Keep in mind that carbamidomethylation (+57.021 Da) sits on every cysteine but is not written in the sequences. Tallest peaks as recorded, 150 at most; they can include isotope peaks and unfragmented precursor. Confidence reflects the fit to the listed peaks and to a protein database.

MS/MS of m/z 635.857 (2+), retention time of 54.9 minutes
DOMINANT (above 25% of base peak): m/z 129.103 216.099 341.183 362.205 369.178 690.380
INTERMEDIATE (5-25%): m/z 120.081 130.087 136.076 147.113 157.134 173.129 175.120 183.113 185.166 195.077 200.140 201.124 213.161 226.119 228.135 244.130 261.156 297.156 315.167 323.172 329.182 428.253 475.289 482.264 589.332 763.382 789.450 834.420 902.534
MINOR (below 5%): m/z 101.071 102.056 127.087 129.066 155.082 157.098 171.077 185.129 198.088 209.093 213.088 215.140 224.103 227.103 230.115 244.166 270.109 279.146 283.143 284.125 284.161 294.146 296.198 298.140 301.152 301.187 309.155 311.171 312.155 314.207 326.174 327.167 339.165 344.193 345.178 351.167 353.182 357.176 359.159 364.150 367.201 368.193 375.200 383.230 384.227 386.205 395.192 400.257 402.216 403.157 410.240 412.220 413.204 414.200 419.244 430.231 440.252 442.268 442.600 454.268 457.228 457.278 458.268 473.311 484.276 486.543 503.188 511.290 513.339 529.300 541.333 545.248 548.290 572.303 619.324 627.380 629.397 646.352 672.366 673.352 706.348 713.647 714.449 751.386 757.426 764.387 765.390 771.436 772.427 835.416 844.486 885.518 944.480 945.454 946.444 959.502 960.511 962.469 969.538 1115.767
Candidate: [Gln->pyro-Glu]-QTGVLVTNITNK (confidence 99%)
Modifications: cyclisation to pyroglutamate on the N-terminus
Monoisotopic mass: 1269.6929 Da
Matched intensity: 64%
Backbone bonds with an ion: 10 of 11
Measured neutral mass: 1269.699 Da
Stretches of unproven order: Q1-T2
Interpreted peaks:
* 341.183 = a4
* 129.103 = y1-H2O
* 369.178 = b4
* 690.380 = y6
* 362.205 = y3
* 789.450 = y7
* 902.534 = y8
* 261.156 = y2
* 195.077 = b2-H2O
* 329.182 = int. TNI
* 147.113 = y1
* 482.264 = b5
* 315.167 = int. VTN
* 297.156 = int. VTN-H2O
* 589.332 = y5
* 428.253 = int. LVTN
* 475.289 = y4
* 244.130 = y2-NH3
* 130.087 = y1-NH3
* 101.071 = Q immonium
* 430.231 = int. TNIT
* 311.171 = int. TNI-H2O
* 673.352 = y6-NH3
* 345.178 = y3-NH3
* 213.088 = b2
* 572.303 = y5-NH3
* 457.278 = y4-H2O
* 454.268 = a5
* 270.109 = b3
* 314.207 = int. LVT
* 344.193 = y3-H2O
* 296.198 = int. LVT-H2O
* 772.427 = y7-NH3
* 771.436 = y7-H2O
* 672.366 = y6-H2O
* 351.167 = b4-H2O

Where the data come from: Experimental condition: organism: Treponema sp. T19; material: cell pellet. Peptides were generated by digestion with trypsin. Instrument for these spectra: Q Exactive.